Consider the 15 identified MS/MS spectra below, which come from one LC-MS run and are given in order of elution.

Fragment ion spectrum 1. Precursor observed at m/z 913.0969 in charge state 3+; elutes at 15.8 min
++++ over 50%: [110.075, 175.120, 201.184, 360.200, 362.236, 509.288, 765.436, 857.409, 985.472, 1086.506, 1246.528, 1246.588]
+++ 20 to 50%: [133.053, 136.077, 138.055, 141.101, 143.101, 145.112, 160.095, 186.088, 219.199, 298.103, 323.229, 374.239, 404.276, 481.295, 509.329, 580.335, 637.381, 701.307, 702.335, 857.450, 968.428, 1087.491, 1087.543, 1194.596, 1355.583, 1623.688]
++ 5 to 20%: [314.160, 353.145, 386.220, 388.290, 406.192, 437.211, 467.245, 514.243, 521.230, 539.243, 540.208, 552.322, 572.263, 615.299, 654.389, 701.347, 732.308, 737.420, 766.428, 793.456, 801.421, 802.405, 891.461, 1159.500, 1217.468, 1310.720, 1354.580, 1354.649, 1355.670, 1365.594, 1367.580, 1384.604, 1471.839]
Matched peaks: 175.120 y1+ | 437.211 y3+ | 701.307 y5+ | 857.409 y7+ | 985.472 y8+ | 1086.506 y9+ | 1246.528 y10+ | 362.236 b1+ | 580.335 b3+ | 1354.580 b10+ | 521.230 y4-NH3+ | 968.428 y8-NH3+ | 1365.594 y11-H2O+ | 481.295 a2+ | 136.077 immonium Y
Possible peptides: {"(itraq8)-GFAGQGQEDC(cam)HC(cam)TQGVYTFDR": "90%"}
Calculated mass: 2736.1964 Da

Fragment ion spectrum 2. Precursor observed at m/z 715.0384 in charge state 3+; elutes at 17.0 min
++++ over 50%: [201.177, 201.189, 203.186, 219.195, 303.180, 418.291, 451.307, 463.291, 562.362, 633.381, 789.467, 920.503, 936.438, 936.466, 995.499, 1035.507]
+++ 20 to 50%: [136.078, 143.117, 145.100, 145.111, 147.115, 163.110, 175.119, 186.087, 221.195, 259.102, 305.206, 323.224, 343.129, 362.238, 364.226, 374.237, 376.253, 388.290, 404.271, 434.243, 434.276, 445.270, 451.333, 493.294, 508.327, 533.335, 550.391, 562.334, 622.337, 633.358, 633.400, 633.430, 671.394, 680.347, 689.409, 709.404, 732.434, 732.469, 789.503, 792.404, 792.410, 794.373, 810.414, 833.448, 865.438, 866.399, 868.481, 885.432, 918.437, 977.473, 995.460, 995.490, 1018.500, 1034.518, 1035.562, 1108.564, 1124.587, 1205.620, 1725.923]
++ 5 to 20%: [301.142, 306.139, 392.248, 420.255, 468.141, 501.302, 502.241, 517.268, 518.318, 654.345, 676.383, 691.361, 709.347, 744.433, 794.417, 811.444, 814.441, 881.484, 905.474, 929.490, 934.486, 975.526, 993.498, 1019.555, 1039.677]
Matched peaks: 175.119 y1+ | 303.180 y2+ | 517.268 y4+ | 680.347 y5+ | 794.373 y6+ | 936.466 y8+ | 1035.507 y9+ | 1205.620 y11+ | 392.248 b1+ | 493.294 b2+ | 622.337 b3+ | 810.414 b5+ | 995.499 b7+ | 1108.564 b8+ | 1725.923 b14+ | 918.437 y8-H2O+ | 1018.500 y9-NH3+ | 691.361 b4-H2O+ | 792.404 b5-H2O+ | 977.473 b7-H2O+ | 709.347 p-NH3+++ | 136.078 immonium Y
Possible peptides: {"(itraq8)-STESTQGLVAANYVDQR": "99%"}
Calculated mass: 2142.0860 Da

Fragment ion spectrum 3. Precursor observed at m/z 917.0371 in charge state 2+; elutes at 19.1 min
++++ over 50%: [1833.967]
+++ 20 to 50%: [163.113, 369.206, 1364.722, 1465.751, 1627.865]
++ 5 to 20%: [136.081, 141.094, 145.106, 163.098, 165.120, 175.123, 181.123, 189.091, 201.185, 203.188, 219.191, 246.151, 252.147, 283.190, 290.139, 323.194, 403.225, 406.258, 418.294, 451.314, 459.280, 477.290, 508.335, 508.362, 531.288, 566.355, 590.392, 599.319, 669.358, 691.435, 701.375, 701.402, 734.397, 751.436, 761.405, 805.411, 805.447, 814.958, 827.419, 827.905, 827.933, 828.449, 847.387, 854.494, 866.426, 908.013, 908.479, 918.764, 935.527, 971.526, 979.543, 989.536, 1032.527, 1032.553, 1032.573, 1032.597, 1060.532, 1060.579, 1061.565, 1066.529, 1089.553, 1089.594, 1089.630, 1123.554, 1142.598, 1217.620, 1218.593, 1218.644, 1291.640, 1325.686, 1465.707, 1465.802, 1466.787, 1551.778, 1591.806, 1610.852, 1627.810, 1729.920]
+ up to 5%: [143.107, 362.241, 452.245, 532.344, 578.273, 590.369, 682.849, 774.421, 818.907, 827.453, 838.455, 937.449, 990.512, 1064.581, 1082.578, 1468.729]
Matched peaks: 451.314 y1+ | 508.335 y2+ | 751.436 y4+ | 979.543 y6+ | 1142.598 y7+ | 406.258 b1+ | 477.290 b2+ | 590.392 b3+ | 691.435 b4+ | 854.494 b5+ | 1325.686 b9+ | 734.397 y4-NH3+ | 459.280 b2-H2O+ | 1064.581 b7-H2O+ | 1364.722 b10-H2O+ | 908.013 p-H2O++
Possible peptides: {"(itraq8)-TALTYIDQDGK(itraq8)": "90%"}
Calculated mass: 1832.0141 Da

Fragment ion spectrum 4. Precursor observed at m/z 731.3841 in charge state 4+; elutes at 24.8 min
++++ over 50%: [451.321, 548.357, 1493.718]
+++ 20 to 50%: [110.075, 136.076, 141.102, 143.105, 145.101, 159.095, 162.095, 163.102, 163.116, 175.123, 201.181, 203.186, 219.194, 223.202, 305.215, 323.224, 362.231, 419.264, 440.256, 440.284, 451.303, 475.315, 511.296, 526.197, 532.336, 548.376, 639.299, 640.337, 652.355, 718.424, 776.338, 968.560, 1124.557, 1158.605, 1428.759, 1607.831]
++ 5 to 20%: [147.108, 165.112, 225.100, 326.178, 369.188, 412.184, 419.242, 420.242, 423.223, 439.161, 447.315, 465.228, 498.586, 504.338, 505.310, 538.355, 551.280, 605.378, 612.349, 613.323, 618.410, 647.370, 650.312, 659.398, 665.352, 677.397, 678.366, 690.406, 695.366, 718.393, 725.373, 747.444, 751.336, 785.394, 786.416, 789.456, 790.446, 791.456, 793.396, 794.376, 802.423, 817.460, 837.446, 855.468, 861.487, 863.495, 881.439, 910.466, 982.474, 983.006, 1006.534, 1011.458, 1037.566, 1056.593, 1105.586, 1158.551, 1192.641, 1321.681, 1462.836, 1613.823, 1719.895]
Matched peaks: 451.321 y1+ | 548.376 y2+ | 791.456 y4+ | 419.264 b1+ | 532.336 b2+ | 718.424 b3+ | 855.468 b4+ | 968.560 b5+ | 1192.641 b7+ | 1321.681 b8+ | 1493.718 b10+ | 498.586 b10+++ | 1719.895 b12+ | 659.398 y3-H2O+ | 419.242 b4-H2O++ | 1037.566 b6-H2O+ | 652.355 b8-H2O++ | 504.338 a2+ | 412.184 int(PANE)
Possible peptides: {"(itraq8)-NLWHLSHEGDILEDPANEPK(itraq8)": "99%"}
Calculated mass: 2921.5133 Da

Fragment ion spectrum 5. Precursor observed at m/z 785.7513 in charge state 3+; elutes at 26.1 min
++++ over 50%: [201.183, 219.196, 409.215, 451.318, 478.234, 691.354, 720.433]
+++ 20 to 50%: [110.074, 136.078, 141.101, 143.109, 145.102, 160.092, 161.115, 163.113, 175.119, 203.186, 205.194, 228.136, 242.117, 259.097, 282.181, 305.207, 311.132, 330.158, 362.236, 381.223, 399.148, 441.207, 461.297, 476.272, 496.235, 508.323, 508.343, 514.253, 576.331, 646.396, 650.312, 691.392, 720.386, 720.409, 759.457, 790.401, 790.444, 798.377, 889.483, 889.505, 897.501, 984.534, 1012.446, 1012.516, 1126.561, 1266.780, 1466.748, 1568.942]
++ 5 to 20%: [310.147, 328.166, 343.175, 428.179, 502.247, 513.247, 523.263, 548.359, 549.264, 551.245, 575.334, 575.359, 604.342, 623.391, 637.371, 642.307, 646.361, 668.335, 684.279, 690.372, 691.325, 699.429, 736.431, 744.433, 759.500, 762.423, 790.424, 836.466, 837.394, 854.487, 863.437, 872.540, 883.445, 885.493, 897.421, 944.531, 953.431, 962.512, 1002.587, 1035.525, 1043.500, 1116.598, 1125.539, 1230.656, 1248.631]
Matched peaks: 175.119 y1+ | 513.247 y4+ | 642.307 y5+ | 798.377 y7+ | 1466.748 y13+ | 362.236 b1+ | 461.297 b2+ | 576.331 b3+ | 691.354 b4+ | 790.424 b5+ | 889.483 b6+ | 1002.587 b7+ | 1116.598 b8+ | 1230.656 b9+ | 496.235 y4-NH3+ | 668.335 y12-H2O++ | 762.423 a5+ | 110.074 immonium H
Possible peptides: {"(itraq8)-GVDDVVINNLDVGVEHSNR": "99%"}
Calculated mass: 2354.2133 Da

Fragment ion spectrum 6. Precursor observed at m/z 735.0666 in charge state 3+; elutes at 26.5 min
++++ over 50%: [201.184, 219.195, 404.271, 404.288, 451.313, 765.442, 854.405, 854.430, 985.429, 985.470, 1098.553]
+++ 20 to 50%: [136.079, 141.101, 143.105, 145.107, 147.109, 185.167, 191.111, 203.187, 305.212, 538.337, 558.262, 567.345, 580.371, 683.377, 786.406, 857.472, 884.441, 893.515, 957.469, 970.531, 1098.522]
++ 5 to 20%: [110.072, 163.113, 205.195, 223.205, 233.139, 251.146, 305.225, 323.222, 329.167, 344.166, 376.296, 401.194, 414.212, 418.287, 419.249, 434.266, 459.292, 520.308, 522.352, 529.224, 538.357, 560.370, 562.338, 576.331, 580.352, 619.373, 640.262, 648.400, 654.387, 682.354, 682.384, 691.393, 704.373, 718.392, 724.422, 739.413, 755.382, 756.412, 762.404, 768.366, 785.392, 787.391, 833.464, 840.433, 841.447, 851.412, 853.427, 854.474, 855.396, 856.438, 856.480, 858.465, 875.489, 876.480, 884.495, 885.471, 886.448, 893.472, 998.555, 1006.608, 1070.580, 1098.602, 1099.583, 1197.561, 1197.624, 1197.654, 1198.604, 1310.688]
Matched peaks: 451.313 y1+ | 580.352 y2+ | 765.442 y4+ | 893.515 y5+ | 1006.608 y6+ | 404.288 b1+ | 567.345 b2+ | 682.384 b3+ | 739.413 b4+ | 854.430 b5+ | 985.470 b6+ | 1098.553 b7+ | 1197.624 b8+ | 1310.688 b9+ | 691.393 y3-NH3+ | 875.489 y5-H2O+ | 876.480 y5-NH3+ | 376.296 a1+ | 654.387 a3+ | 957.469 a6+ | 136.079 immonium Y
Possible peptides: {"(itraq8)-VYDGDMIVLQGQEK(itraq8)": "99%"}
Calculated mass: 2202.1816 Da

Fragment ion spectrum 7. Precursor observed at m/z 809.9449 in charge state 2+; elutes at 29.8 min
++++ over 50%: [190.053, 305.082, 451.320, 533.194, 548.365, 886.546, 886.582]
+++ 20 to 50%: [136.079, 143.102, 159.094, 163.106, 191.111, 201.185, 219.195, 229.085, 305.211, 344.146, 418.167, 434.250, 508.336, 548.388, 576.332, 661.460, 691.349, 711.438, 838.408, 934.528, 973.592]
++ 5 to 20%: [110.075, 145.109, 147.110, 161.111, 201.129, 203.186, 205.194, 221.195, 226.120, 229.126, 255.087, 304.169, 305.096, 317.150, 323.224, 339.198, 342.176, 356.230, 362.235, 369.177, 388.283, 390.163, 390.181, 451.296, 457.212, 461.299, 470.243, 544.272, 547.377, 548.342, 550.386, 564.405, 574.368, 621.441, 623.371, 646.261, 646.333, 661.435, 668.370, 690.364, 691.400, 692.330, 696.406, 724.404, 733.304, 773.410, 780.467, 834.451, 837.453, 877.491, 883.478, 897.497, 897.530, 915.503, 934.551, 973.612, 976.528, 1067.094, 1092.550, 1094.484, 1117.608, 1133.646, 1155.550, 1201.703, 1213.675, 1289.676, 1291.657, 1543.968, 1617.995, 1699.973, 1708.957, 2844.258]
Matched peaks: 451.320 y1+ | 548.365 y2+ | 661.460 y3+ | 886.582 y5+ | 973.592 y6+ | 1201.703 y8+ | 190.053 b1+ | 305.082 b2+ | 418.167 b3+ | 533.194 b4+ | 733.304 b6+ | 390.163 a3+ | 344.146 int(DLD)
Possible peptides: {"(ac)-M(ox)DLDLSPQLPK(itraq8)": "99%"}
Calculated mass: 1617.8591 Da

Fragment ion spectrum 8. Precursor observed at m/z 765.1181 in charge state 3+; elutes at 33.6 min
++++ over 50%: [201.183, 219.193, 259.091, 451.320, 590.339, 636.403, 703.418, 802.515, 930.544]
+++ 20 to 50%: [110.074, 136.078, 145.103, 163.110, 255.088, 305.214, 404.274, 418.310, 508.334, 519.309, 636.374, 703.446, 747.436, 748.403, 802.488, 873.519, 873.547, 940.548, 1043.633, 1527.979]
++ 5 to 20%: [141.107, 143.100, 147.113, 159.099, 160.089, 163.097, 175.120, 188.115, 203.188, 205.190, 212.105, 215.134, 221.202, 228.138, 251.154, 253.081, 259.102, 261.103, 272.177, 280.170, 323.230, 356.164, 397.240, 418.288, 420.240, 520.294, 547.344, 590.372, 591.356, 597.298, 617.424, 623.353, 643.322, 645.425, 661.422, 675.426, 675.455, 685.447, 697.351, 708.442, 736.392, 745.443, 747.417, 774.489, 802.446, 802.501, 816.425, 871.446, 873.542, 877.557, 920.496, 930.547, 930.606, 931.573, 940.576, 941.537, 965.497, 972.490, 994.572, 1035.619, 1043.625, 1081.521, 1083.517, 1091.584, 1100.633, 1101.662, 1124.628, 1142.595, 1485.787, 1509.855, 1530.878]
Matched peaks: 451.320 y1+ | 508.334 y2+ | 636.403 y4+ | 877.557 y6+ | 1035.619 y8+ | 404.274 b1+ | 519.309 b2+ | 590.339 b3+ | 703.418 b4+ | 802.501 b5+ | 873.542 b6+ | 930.547 b7+ | 1043.633 b8+ | 747.436 y5-NH3+ | 305.214 whole tag
Possible peptides: {"(itraq8)-VDALVAGIGTGGTIQGAGK(itraq8)": "99%"}
Calculated mass: 2292.3263 Da

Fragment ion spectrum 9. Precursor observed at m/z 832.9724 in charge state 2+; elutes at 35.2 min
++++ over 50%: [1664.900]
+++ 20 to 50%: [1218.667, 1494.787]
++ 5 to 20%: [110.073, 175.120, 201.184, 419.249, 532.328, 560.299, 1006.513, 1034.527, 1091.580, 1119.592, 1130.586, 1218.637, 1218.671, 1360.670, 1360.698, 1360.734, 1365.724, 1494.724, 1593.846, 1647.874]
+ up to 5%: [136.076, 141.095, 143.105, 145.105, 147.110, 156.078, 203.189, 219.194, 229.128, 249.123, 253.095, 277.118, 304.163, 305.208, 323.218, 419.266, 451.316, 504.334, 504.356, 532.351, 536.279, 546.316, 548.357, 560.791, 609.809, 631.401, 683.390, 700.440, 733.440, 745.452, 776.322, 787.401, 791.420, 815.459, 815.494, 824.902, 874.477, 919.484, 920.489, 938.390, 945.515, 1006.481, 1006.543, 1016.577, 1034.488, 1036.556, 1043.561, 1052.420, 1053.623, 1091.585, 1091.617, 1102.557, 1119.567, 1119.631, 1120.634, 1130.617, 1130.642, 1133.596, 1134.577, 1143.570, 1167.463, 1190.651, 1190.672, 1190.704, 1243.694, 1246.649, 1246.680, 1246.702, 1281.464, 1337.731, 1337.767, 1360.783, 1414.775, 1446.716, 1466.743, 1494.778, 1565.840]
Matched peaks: 175.120 y1+ | 791.420 y7+ | 1034.527 y9+ | 1133.596 y10+ | 1246.680 y11+ | 419.249 b1+ | 631.401 b3+ | 745.452 b4+ | 874.477 b5+ | 945.515 b6+ | 1016.577 b7+
Possible peptides: {"(itraq8)-NLVNEAAIMMVR": "90%"}
Calculated mass: 1663.9056 Da

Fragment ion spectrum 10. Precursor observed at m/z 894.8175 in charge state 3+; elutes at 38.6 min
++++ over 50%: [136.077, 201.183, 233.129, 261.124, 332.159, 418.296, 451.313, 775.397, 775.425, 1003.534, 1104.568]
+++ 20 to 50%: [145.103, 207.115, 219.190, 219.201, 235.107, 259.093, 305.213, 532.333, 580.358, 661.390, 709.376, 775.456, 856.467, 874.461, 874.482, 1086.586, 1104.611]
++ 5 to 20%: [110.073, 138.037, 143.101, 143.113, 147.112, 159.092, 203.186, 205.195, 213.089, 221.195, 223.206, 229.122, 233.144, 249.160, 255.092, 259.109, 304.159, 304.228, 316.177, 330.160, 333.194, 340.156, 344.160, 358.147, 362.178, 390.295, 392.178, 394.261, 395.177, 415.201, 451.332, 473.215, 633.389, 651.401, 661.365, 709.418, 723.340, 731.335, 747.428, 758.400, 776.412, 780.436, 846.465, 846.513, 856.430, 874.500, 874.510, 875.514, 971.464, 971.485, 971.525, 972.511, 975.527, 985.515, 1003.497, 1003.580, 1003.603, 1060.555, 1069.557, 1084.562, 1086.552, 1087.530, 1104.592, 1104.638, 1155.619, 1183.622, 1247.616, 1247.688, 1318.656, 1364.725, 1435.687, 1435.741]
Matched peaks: 451.313 y1+ | 580.358 y2+ | 856.467 y4+ | 971.485 y5+ | 1084.562 y6+ | 418.296 b1+ | 532.333 b2+ | 661.390 b3+ | 775.425 b4+ | 874.500 b5+ | 1003.534 b6+ | 1104.592 b7+ | 1364.725 b9+ | 1435.741 b10+ | 758.400 b4-NH3+ | 985.515 b6-H2O+ | 1086.586 b7-H2O+ | 1183.622 b8-H2O+ | 390.295 a1+ | 633.389 a3+ | 747.428 a4+ | 332.159 int(PYA) | 392.178 int(YLD) | 136.077 immonium Y | 305.213 whole tag
Possible peptides: {"(itraq8)-INENVETPYAYLDFEEK(itraq8)": "99%"}
Calculated mass: 2681.3686 Da

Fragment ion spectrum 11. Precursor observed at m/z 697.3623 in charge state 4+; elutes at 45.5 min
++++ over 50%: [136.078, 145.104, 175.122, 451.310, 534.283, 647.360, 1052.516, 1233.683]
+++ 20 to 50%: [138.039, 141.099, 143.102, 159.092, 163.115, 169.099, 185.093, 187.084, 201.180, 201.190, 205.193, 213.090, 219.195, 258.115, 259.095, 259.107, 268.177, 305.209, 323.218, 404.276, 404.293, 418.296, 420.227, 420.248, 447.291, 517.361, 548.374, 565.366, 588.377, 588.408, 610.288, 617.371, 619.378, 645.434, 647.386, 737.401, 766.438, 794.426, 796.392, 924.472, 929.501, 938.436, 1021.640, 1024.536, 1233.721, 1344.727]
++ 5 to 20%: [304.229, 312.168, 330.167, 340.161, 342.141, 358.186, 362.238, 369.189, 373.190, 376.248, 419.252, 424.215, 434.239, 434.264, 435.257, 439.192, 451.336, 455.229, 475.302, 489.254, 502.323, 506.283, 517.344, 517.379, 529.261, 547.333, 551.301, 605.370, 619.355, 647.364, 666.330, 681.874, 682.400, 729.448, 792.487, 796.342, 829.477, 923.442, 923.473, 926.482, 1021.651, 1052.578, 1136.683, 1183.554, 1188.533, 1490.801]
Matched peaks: 175.122 y1+ | 1021.640 y6+ | 1233.721 y8+ | 617.371 y8++ | 681.874 y9++ | 1490.801 y10+ | 420.248 b1+ | 534.283 b2+ | 647.364 b3+ | 794.426 b4+ | 923.473 b5+ | 1052.516 b6+ | 1183.554 b7+ | 502.323 y6-H2O++ | 1344.727 y9-H2O+ | 737.401 y10-NH3++ | 506.283 a2+ | 619.378 a3+ | 766.438 a4+ | 305.209 whole tag
Possible peptides: {"(itraq8)-DNLFEEMLQEPDEIATK(itraq8)R": "99%"}
Calculated mass: 2785.4418 Da

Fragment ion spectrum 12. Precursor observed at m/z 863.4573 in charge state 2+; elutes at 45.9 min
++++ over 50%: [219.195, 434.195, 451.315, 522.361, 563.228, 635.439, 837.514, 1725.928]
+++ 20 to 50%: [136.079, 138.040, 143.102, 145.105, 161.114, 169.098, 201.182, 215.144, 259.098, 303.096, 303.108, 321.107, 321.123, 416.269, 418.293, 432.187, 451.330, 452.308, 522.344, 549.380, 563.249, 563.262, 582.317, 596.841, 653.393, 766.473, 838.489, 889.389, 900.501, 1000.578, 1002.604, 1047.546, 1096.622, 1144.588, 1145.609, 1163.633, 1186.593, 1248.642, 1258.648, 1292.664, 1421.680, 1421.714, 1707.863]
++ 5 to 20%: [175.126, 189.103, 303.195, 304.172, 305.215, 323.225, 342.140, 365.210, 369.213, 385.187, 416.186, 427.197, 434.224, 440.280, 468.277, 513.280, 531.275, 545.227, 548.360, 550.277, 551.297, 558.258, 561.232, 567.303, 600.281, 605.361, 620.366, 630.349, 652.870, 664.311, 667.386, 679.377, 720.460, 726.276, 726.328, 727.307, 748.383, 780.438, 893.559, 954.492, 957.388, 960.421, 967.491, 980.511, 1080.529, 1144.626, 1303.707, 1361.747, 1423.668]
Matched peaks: 550.277 y4+ | 1047.546 y8+ | 1144.588 y9+ | 1258.648 y10+ | 468.277 b1+ | 582.317 b2+ | 679.377 b3+ | 440.280 a1+ | 305.215 whole tag
Possible peptides: {"(itraq8)-YNPPWTIPMFR": "90%"}
Calculated mass: 1724.9015 Da

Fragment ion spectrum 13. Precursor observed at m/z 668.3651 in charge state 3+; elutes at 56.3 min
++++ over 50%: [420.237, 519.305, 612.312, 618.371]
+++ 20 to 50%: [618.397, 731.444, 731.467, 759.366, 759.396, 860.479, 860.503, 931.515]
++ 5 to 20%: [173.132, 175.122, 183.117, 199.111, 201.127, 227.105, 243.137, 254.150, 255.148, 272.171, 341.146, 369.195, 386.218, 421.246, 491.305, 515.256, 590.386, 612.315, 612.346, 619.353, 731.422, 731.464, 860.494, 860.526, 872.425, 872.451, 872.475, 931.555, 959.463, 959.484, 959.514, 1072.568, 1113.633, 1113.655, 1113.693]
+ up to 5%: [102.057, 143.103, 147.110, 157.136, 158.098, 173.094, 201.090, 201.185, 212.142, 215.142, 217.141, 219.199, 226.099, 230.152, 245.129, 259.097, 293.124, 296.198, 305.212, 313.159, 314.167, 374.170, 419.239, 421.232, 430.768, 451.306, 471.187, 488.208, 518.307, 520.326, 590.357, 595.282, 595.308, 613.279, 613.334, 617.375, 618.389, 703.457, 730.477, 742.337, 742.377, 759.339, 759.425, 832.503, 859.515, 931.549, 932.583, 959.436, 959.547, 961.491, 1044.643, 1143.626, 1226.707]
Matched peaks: 175.122 y1+ | 272.171 y2+ | 386.218 y3+ | 515.256 y4+ | 612.312 y5+ | 759.366 y6+ | 872.451 y7+ | 959.484 y8+ | 1072.568 y9+ | 1143.626 y10+ | 420.237 b1+ | 519.305 b2+ | 618.371 b3+ | 731.464 b4+ | 860.503 b5+ | 931.549 b6+ | 1044.643 b7+ | 255.148 y2-NH3+ | 369.195 y3-NH3+ | 595.282 y5-NH3+ | 1113.655 b8-H2O+ | 1226.707 b9-H2O+ | 491.305 a2+ | 590.386 a3+ | 832.503 a5+ | 245.129 int(FP) | 341.146 int(PEN) | 374.170 int(FPE) | 305.212 whole tag
Possible peptides: {"(itraq8)-DVVLEALSLFPENPR": "99%"}
Calculated mass: 2002.1042 Da

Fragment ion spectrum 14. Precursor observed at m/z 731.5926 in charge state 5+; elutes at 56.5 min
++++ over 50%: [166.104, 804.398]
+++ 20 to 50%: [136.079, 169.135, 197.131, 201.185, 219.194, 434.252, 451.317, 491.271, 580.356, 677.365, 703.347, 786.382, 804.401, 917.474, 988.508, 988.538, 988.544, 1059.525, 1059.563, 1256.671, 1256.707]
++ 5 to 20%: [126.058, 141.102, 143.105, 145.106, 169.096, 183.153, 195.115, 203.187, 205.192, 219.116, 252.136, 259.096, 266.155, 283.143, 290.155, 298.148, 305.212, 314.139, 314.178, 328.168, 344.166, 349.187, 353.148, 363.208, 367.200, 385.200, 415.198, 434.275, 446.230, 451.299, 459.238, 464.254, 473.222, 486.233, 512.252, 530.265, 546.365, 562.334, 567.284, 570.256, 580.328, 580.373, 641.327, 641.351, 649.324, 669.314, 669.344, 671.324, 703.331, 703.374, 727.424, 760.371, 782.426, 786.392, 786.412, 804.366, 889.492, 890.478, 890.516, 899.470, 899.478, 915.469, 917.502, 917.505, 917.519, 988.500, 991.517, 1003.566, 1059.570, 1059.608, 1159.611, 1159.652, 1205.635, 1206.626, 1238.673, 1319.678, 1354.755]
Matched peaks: 451.317 y1+ | 580.356 y2+ | 727.424 y3+ | 890.478 y4+ | 991.517 y5+ | 1159.611 y7+ | 580.328 y7++ | 1256.671 y8+ | 677.365 y9++ | 434.252 b1+ | 491.271 b2+ | 703.347 b4+ | 804.401 b5+ | 917.502 b6+ | 988.538 b7+ | 1059.563 b8+ | 1206.626 b9+ | 1238.673 y8-H2O+ | 786.392 b5-H2O+ | 899.478 b6-H2O+ | 889.492 a6+ | 328.168 int(PVM) | 305.212 whole tag
Possible peptides: {"(itraq8)-EGPDTIAAFIAEPVMGAGGVIPPPATYFEK(itraq8)": "99%"}
Calculated mass: 3652.9312 Da

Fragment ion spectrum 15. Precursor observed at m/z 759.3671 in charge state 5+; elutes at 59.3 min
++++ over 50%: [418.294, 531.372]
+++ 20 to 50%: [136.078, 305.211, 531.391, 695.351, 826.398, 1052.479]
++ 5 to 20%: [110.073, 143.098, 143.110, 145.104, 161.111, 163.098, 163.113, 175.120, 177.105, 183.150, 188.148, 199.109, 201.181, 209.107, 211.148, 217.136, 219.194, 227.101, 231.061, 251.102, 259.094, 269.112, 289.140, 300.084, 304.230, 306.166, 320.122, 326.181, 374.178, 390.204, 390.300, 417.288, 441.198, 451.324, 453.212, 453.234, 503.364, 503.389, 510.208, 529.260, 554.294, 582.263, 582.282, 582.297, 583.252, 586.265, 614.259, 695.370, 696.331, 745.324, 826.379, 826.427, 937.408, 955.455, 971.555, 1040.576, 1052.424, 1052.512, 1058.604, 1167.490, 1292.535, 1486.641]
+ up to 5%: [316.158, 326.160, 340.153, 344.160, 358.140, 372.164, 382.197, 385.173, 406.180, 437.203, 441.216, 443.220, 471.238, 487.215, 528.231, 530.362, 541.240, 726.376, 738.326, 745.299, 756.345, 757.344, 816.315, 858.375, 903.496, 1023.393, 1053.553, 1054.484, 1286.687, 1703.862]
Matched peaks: 175.120 y1+ | 453.234 y3+ | 582.263 y4+ | 695.351 y5+ | 826.398 y6+ | 955.455 y7+ | 1052.479 y8+ | 1486.641 y12+ | 418.294 b1+ | 531.372 b2+ | 971.555 b6+ | 1058.604 b7+ | 1040.576 b7-H2O+ | 390.300 a1+ | 503.389 a2+ | 320.122 int(GFD) | 358.140 int(PEM) | 372.164 int(YAH) | 390.204 int(LEF) | 441.198 int(PLDD) | 528.231 int(PLDDS) | 110.073 immonium H | 136.078 immonium Y | 305.211 whole tag
Possible peptides: {"(itraq8)-IIPLDDSLDYGANYAHMLGFDDPEMLEFMR": "90%"}
Calculated mass: 3791.7828 Da

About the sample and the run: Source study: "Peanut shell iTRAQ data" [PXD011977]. Source species: Arachis hypogaea. Sample details: run type: fraction series; material: shell; extract: high-pH reversed-phase peptide fraction; itraq channels: mixed treatment conditions. Proteolysis was carried out with trypsin. Acquisition was done on TripleTOF 5600.